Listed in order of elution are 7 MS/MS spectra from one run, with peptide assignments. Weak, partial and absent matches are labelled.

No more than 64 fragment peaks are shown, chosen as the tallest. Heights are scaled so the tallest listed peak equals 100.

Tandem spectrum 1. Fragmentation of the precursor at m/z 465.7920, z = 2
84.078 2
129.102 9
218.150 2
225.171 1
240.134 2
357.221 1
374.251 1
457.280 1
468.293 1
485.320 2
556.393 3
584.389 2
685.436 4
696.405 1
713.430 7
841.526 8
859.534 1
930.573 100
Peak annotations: p (930.573), b7 (841.526), b6 (713.430), a6 (685.436), a5 (556.393), b4 (485.320), b5 (584.389), y2 (218.150), b4-NH3 (468.293), p-NH3 2+ (457.280), b3 (357.221), b6-NH3 (696.405)
Possible sequences: {"RLSKVEKA": 0.95}

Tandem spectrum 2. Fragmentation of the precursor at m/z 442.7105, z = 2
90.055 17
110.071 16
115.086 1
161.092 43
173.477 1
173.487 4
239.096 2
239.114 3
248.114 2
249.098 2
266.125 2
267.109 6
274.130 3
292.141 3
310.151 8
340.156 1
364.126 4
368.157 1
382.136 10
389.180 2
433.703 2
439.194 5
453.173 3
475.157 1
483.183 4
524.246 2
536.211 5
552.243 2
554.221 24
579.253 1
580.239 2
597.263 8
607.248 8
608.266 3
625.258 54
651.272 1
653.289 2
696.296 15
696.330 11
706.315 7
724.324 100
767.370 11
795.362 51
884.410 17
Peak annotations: b7 (724.324), b6 (625.258), b8 (795.362), y2 (161.092), b5 (554.221), p (884.410), y1 (90.055), H immonium (110.071), a7 (696.330), a8 (767.370), internal HED (382.136), b3 (310.151), b6-H2O (607.248), a6 (597.263), b7-H2O (706.315), internal HE (267.109), b5-H2O (536.211), b4 (439.194), internal HED-H2O (364.126), internal THED (483.183), internal HEDA (453.173), internal TH (239.114), b3-H2O (292.141), b8-H2O 2+ (389.180), internal HE-H2O (249.098), p-H2O 2+ (433.703), internal THE (368.157)
Possible sequences: {"ATHEDAVAA": 0.95}

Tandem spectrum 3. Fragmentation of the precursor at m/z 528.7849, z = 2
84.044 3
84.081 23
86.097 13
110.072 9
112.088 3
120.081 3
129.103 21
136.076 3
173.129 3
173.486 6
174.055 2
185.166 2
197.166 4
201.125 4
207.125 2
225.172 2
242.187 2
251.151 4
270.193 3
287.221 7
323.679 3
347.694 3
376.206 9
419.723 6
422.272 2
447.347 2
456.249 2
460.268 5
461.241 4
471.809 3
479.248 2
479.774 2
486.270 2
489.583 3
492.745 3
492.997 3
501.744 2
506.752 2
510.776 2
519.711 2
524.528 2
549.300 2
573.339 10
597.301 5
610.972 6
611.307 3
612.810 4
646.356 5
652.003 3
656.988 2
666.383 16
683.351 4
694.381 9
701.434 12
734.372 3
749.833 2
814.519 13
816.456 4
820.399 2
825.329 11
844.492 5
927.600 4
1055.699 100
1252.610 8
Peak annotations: none
Possible sequences: unidentified

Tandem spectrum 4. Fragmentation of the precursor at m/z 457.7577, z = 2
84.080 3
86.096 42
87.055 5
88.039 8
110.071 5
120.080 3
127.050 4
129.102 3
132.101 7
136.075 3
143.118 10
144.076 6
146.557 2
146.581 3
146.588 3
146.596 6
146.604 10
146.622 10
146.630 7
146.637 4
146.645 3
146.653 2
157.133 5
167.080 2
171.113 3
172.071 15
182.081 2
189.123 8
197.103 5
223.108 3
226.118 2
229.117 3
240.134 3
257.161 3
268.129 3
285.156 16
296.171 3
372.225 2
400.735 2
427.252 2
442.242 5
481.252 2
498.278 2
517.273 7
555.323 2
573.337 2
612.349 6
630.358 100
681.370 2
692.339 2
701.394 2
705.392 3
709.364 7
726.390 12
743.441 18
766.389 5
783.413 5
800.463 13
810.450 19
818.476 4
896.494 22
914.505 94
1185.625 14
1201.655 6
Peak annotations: y6 (630.358), p (914.505), L/I immonium (86.096), y7 (743.441), b3 (285.156), b2 (172.071), y8 (800.463), b7 (726.390), y2 (189.123), b7-NH3 (709.364), y1 (132.101), y6-H2O (612.349), a2 (144.076), a1 (87.055), b8 (783.413), b8-NH3 (766.389), internal GRVE (442.242), y2-H2O (171.113), internal VE (229.117), b3-NH3 (268.129), a3 (257.161), b5-NH3 (481.252), y7 2+ (372.225), y8 2+ (400.735), y5-H2O (555.323), y5 (573.337), b5 (498.278)
Possible sequences: {"NGLGRVEGI": 0.50, "NGIGRVEGI": 0.50}
Leucine and isoleucine cannot be told apart here.

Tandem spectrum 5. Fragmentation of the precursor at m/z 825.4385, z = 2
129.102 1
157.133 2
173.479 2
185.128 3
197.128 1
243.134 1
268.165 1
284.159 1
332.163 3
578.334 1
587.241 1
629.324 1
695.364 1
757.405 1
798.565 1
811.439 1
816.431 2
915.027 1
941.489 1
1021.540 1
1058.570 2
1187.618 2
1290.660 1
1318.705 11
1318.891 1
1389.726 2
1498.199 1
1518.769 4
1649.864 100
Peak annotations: p (1649.864), y12 (1318.705), b14 (1518.769), b2 (185.128), b3 (332.163), a2 (157.133), b13 (1389.726), p-H2O 2+ (816.431), y2-H2O (243.134), y9 (1021.540), b3-CH4SO (268.165), b13 2+ (695.364), b12 (1290.660)
Possible sequences: {"ALM[+15.9949]PSLTETKTTVEL": 0.90}

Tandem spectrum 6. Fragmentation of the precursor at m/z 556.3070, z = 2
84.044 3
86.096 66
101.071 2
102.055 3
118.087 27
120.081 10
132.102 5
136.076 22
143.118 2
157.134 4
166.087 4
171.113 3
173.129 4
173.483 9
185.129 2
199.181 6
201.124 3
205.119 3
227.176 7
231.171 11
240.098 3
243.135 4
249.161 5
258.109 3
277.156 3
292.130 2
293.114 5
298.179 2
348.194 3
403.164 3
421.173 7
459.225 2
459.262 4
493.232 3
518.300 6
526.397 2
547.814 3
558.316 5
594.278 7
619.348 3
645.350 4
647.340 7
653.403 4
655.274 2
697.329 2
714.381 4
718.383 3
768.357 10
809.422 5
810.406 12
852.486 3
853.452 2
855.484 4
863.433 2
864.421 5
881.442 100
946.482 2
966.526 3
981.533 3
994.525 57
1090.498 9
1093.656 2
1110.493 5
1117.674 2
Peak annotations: b7 (881.442), L/I immonium (86.096), b8 (994.525), y1 (118.087), Y immonium (136.076), b6 (810.406), y2 (231.171), b5 (647.340), internal YEQ (421.173), b2 (227.176), a2 (199.181), internal YE (293.114), b7-NH3 (864.421), internal LY-CO (249.161), internal AI-CO (157.134), internal LY (277.156), a5 (619.348), E-H2O immonium (84.044), E immonium (102.055), internal YEQ-H2O (403.164), internal YAI (348.194), internal EQ-H2O (240.098), internal EQ (258.109), Q immonium (101.071), internal AI (185.129), b7-H2O (863.433), internal QY (292.130), a7 (853.452)
Possible sequences: {"LLYEQYAIV": 0.85}

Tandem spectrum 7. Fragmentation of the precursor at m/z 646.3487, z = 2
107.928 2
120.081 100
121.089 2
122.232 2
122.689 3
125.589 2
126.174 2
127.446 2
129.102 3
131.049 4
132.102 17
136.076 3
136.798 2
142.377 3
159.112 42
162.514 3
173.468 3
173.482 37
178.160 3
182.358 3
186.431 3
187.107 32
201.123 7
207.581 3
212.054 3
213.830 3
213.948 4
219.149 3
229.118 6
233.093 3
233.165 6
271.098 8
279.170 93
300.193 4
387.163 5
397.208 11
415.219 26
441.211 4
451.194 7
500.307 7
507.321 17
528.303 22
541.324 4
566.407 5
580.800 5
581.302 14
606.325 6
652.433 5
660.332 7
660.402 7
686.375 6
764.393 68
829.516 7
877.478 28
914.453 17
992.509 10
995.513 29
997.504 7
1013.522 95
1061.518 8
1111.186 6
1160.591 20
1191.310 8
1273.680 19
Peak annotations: F immonium (120.081), b11 (1013.522), y2 (279.170), y8 (764.393), a2 (159.112), b2 (187.107), b11-H2O (995.513), y9 (877.478), b4 (415.219), b5 (528.303), b12 (1160.591), b10 (914.453), y1 (132.102), b4-H2O (397.208), y10 (992.509), a5 (500.307), internal LD-CO (201.123), y6 (606.325), b7 (686.375), internal LD (229.118), b3 (300.193)
Possible sequences: {"SVLDIGTGNGVFL": 0.98}

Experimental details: Organism of origin: Homo sapiens. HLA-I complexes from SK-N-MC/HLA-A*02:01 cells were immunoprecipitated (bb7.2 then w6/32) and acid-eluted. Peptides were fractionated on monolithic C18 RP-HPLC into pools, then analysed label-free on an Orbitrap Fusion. Recorded for this sample: run type: fraction series; strain: SK-N-MC expressing HLA-A*02:01; material: cells; health: Ewing sarcoma; treatment: untreated; extract: HLA class I peptides (bb7.2 immunoprecipitation); fraction: 7. The peptides went into the measurement without being digested by a protease. Acquired on Orbitrap Fusion.